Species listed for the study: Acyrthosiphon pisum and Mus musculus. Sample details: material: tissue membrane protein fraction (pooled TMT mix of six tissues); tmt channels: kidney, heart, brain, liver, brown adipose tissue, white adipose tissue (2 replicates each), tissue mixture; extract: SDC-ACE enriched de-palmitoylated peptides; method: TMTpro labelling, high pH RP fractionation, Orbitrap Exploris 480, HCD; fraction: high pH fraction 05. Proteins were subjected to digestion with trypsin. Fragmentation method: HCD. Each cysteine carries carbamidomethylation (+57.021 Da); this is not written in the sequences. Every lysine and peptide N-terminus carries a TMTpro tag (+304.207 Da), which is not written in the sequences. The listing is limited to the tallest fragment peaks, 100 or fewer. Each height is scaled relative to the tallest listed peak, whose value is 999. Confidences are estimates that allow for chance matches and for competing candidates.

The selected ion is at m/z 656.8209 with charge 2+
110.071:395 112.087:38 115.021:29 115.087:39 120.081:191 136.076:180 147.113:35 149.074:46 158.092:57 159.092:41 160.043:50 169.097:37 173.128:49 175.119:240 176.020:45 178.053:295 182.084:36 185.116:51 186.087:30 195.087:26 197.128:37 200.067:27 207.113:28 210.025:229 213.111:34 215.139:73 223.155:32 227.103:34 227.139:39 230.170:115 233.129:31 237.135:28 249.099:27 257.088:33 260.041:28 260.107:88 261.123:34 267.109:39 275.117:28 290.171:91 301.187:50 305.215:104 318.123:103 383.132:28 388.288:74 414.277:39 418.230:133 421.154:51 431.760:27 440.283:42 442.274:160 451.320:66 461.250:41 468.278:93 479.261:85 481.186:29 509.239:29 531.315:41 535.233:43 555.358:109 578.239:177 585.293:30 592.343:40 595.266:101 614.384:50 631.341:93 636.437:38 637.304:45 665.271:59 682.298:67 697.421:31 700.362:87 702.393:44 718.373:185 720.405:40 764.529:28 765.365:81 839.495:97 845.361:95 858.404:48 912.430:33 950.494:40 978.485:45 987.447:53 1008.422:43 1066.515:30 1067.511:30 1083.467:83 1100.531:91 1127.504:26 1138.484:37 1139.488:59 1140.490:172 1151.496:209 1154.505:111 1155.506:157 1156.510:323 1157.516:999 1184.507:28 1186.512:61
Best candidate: YYSPYCR
Estimated probability: 99%
Other contenders: none in contention
PTMs: only the fixed ones | Molecular formula: C54[13C]7H86N12[15N]2O16S | Share of listed intensity explained: 22%
Assignments:
y1: 175.119
y4: 595.266
y5: 682.298
y6: 845.361
b1: 468.278
b2: 631.341
b3: 718.373
b5: 978.485
y1-NH3: 158.092
y2-NH3: 318.123
y3-NH3: 481.186
y4-NH3: 578.239
y5-NH3: 665.271
b3-H2O: 700.362
a1: 440.283
a5: 950.494
imm. R-NH3: 112.087
imm. Y: 136.076
whole tag: 305.215